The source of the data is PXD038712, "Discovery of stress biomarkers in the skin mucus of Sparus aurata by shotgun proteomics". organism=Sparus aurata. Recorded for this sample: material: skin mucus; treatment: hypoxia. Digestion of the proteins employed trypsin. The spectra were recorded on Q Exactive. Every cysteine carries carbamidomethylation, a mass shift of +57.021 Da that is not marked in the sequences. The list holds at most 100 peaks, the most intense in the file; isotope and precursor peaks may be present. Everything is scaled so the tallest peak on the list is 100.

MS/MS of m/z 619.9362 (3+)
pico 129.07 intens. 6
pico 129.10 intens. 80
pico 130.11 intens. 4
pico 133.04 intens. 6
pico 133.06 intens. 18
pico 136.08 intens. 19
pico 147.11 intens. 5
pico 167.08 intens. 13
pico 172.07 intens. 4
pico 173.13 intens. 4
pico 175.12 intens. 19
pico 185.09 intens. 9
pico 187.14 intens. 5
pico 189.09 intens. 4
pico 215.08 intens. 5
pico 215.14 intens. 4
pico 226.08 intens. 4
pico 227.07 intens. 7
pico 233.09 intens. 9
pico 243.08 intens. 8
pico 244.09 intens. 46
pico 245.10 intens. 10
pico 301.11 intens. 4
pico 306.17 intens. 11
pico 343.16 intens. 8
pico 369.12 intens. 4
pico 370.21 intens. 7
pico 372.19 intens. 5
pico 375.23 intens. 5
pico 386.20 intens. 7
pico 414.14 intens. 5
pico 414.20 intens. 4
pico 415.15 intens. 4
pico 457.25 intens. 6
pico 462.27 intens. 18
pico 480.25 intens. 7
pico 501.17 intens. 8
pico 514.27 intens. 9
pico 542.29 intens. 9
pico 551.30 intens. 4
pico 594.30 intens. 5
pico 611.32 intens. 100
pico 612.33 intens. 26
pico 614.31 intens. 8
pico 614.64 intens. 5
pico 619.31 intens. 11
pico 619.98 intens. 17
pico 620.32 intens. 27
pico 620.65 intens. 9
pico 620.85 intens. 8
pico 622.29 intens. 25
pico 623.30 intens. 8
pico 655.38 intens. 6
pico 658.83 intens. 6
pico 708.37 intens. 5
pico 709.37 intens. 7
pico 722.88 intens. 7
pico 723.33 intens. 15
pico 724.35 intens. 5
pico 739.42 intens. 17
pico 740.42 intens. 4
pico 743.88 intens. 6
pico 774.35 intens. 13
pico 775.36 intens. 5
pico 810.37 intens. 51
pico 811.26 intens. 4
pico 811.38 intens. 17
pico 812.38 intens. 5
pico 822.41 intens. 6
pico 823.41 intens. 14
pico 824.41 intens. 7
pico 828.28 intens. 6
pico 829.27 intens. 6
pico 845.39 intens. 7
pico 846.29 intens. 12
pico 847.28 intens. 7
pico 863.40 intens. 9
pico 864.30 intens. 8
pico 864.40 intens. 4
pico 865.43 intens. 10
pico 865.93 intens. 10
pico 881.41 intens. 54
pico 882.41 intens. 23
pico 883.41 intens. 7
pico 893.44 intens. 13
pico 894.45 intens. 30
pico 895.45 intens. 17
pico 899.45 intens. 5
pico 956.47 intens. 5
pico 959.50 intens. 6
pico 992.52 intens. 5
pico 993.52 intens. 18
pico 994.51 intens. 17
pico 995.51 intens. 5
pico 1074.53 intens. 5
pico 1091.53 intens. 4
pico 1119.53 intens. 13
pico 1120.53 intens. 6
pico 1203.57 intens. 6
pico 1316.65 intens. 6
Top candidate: EMGNSDETIASTCSTVR
ID confidence: confident, 99%
PTMs: only the fixed ones; Formula: C71H120N22O32S2; Precursor error: -0.7 ppm; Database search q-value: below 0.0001; From protein: Plakophilin 1 (PKP1, A0A671YI06); Protein positions: 630-646; Precursor neutral mass: 1856.787 Da
Ion assignments: 881.41: y8, 810.37: y7, 622.29: y5, 882.41: y8 13C, 175.12: y1, 462.27: y4, 811.38: y7 13C, 846.29: b8-H2O, 233.09: a2, 863.40: y8-H2O, 623.30: y5 13C, 864.30: b8, 501.17: b5-H2O, 243.08: b2-H2O, 883.41: y8 13C2, 133.04: imm(C(cam)), 414.14: b4-H2O, 375.23: y3, 812.38: y7 13C2, 864.40: y8-H2O 13C